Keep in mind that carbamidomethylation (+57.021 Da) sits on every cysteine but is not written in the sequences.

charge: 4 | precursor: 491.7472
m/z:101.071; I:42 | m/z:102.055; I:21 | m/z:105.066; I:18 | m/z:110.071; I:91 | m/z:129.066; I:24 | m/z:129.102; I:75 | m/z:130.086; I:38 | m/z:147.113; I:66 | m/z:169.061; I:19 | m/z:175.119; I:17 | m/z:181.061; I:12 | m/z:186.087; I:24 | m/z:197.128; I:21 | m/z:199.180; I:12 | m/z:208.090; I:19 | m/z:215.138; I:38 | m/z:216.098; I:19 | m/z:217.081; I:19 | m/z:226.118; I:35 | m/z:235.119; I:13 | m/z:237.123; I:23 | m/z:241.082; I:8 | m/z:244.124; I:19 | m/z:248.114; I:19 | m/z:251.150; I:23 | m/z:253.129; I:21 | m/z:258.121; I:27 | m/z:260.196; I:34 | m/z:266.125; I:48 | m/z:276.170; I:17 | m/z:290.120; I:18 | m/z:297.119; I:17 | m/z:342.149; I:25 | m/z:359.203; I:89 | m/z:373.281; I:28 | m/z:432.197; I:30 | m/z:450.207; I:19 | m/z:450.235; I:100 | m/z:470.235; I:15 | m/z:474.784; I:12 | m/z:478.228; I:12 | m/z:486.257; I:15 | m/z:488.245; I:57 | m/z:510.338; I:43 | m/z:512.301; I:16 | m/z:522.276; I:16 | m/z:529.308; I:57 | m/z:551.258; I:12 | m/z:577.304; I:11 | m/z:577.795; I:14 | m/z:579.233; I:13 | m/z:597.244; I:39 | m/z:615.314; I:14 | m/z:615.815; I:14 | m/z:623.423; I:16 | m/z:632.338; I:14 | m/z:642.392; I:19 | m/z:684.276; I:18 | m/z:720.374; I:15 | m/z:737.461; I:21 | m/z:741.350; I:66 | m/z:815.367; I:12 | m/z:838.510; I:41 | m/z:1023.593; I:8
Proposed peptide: GAHPSM[+15.9949]SQEGQTNLHLLK (99%)
Modifications: oxidation on M6
Elemental formula: C82H134N26O28S
Precursor mass error: +0.8 ppm
Intensity explained: 45%
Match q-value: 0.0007
Organism: Homo sapiens
Precursor neutral mass: 1962.960 Da
Peak labels:
m/z:101.071; I:42; assignment:a2 | m/z:102.055; I:21; assignment:Imm-E | m/z:105.066; I:18; assignment:? | m/z:110.071; I:91; assignment:Imm-H | m/z:129.066; I:24; assignment:b2 | m/z:129.102; I:75; assignment:y1-H2O | m/z:130.086; I:38; assignment:y1-NH3 | m/z:147.113; I:66; assignment:y1 | m/z:169.061; I:19; assignment:? | m/z:175.119; I:17; assignment:? | m/z:181.061; I:12; assignment:? | m/z:186.087; I:24; assignment:? | m/z:197.128; I:21; assignment:? | m/z:199.180; I:12; assignment:? | m/z:208.090; I:19; assignment:? | m/z:215.138; I:38; assignment:? | m/z:216.098; I:19; assignment:? | m/z:217.081; I:19; assignment:? | m/z:226.118; I:35; assignment:? | m/z:235.119; I:13; assignment:? | m/z:237.123; I:23; assignment:? | m/z:241.082; I:8; assignment:? | m/z:244.124; I:19; assignment:? | m/z:248.114; I:19; assignment:b3-H2O | m/z:251.150; I:23; assignment:? | m/z:253.129; I:21; assignment:? | m/z:258.121; I:27; assignment:? | m/z:260.196; I:34; assignment:y2 | m/z:266.125; I:48; assignment:b3 | m/z:276.170; I:17; assignment:? | m/z:290.120; I:18; assignment:b6-H2O^2 | m/z:297.119; I:17; assignment:? | m/z:342.149; I:25; assignment:? | m/z:359.203; I:89; assignment:? | m/z:373.281; I:28; assignment:y3 | m/z:432.197; I:30; assignment:b5-H2O | m/z:450.207; I:19; assignment:b5 | m/z:450.235; I:100; assignment:? | m/z:470.235; I:15; assignment:? | m/z:474.784; I:12; assignment:y8-H2O^2 | m/z:478.228; I:12; assignment:? | m/z:486.257; I:15; assignment:? | m/z:488.245; I:57; assignment:? | m/z:510.338; I:43; assignment:y4 | m/z:512.301; I:16; assignment:y9^2 | m/z:522.276; I:16; assignment:? | m/z:529.308; I:57; assignment:? | m/z:551.258; I:12; assignment:? | m/z:577.304; I:11; assignment:? | m/z:577.795; I:14; assignment:? | m/z:579.233; I:13; assignment:b6-H2O | m/z:597.244; I:39; assignment:b6 | m/z:615.314; I:14; assignment:? | m/z:615.815; I:14; assignment:? | m/z:623.423; I:16; assignment:y5 | m/z:632.338; I:14; assignment:y11-NH3^2 | m/z:642.392; I:19; assignment:? | m/z:684.276; I:18; assignment:b7 | m/z:720.374; I:15; assignment:? | m/z:737.461; I:21; assignment:y6 | m/z:741.350; I:66; assignment:? | m/z:815.367; I:12; assignment:? | m/z:838.510; I:41; assignment:y7 | m/z:1023.593; I:8; assignment:y9

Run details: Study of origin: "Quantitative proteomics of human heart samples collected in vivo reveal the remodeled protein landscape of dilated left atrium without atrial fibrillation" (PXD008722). The sample comes from Homo sapiens. Experimental condition: material: right atrium biopsy; clinical group: mitral valve regurgitation; fraction: 1. Peptides were produced with trypsin as the protease. Setup: Q Exactive, HCD.